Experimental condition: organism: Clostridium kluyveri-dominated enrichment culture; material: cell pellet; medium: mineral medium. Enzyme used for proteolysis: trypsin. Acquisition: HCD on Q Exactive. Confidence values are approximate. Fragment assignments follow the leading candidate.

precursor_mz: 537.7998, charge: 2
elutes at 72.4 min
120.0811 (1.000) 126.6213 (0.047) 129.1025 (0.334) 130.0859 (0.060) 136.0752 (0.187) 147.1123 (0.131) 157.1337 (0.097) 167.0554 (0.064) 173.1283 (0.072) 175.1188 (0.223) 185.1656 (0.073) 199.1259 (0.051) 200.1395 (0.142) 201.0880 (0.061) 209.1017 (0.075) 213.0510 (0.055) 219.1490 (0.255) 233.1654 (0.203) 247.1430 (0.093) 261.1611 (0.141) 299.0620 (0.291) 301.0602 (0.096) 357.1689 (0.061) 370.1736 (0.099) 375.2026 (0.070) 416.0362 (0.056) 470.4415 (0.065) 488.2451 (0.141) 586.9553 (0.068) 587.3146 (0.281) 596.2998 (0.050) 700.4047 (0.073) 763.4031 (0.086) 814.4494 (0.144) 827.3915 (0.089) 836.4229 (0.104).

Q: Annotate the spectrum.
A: Imm-F = 120.08, y1 = 175.12, a2 = 233.17, b2 = 261.16, y3-NH3 = 370.17, b3 = 375.20, y4 = 488.25, y5 = 587.31, y6 = 700.40, y7 = 814.45

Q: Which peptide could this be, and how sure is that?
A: LFNIVTPDR
Chance of being right: 0.99

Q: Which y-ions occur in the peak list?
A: y1, y4, y5, y6 and y7.

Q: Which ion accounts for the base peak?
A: The ion Imm-F gives the peak at m/z 120.0811; it corresponds to the immonium ion of phenylalanine.

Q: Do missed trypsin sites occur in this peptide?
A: There are none.